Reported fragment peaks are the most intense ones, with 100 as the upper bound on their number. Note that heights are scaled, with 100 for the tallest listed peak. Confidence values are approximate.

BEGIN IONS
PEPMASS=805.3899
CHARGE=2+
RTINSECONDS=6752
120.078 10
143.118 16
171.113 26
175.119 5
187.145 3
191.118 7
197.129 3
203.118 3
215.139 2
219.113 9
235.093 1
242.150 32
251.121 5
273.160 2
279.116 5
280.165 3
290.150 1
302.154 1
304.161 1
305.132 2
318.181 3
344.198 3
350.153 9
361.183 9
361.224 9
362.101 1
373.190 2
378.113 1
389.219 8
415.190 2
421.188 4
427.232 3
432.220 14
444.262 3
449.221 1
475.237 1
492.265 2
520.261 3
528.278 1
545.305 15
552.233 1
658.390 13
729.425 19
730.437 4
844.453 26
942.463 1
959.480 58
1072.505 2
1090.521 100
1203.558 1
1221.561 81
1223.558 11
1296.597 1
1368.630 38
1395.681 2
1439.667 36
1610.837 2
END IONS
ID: AVAFMMDDALLAGER
Posterior probability: 99%
Could also be: none found
PTMs: none | Formula: C69H112N18O22S2 | Calculated monoisotopic mass: 1608.7640 Da | Precursor error: +0.8 ppm | Explained intensity: 89% | Bond coverage: 13 of 14 | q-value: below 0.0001 | Observed mass: 1608.765 Da | Residues the ladder does not order: A1-V2
Interpreted peaks:
y1 +R	175.12
y2 +E	304.16
y3 +G	361.18
y4 +A	432.22
y5 +L	545.31
y6 +L	658.39
y7 +A	729.43
y8 +D	844.45
y9 +D	959.48
y10 +M	1090.52
y11 +M	1221.56
y12 +F	1368.63
y13 +A	1439.67
b2 +AV	171.11
b3 +A	242.15
b4 +F	389.22
b5 +M	520.26
y4-17	415.19
y5-17	528.28
y10-18	1072.51
y11-18	1203.56
a2	143.12
a4	361.22
a5	492.27
AF-28 internal	191.12
AF internal	219.11
FM-28 internal	251.12
FM internal	279.12
VAF internal	318.18
AFM internal	350.15
MDD internal	362.10
MMD internal	378.11
VAFM internal	449.22

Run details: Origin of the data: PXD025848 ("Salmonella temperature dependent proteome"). Species of origin: Salmonella enterica subsp. enterica serovar Typhimurium str. 14028S. Late-log cells lysed in 9.3 M urea; DTT reduction, iodoacetamide alkylation, LysC/trypsin digestion; nano-LC on PepMap C18 (50 cm, 180 min gradient) with Q Exactive Plus, data-dependent MS/MS, label-free quantification. The digesting enzyme was trypsin.